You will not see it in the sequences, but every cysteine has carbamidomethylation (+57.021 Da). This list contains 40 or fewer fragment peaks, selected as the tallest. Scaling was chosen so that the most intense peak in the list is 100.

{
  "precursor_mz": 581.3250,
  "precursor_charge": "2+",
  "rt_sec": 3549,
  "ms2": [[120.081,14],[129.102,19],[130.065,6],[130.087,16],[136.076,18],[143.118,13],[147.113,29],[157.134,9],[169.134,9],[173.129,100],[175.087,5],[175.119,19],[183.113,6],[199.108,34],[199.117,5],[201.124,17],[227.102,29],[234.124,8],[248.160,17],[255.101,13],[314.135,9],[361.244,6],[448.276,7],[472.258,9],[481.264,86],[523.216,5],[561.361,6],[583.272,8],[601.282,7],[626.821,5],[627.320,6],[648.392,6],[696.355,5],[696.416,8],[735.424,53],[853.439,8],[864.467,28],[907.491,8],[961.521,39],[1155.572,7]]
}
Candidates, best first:
1. SLPESSLSITK [0.90]
Modified residues: none; Elemental formula: C50H88N12O19; Calculated monoisotopic mass: 1160.6289 Da; Precursor error: +5.7 ppm; Backbone bonds with an ion: 9 of 10; Observed mass: 1160.635 Da; Residues whose order the peaks leave open: S1-L2
Peak labels: 129.102: y1-H2O, 130.087: y1-NH3, 147.113: y1, 173.129: a2, 183.113: b2-H2O, 199.108: internal PE-CO, 201.124: b2, 227.102: internal PE, 248.160: y2, 314.135: internal PES, 361.244: y3, 448.276: y4, 472.258: y9-H2O++, 481.264: y9++, 561.361: y5, 583.272: b6-H2O, 601.282: b6, 648.392: y6, 696.355: b7-H2O, 735.424: y7, 864.467: y8, 961.521: y9

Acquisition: Experimental condition: organism: Arabidopsis thaliana; strain: Col-0; material: purified chloroplasts from rosette leaves; time: about 9 weeks after sowing; medium: potting mix, short day (10 h light); extract: PreOmics iST lysis, S-trap tryptic digest. Enzyme: trypsin. Instrument: Q Exactive HF; fragmentation: HCD.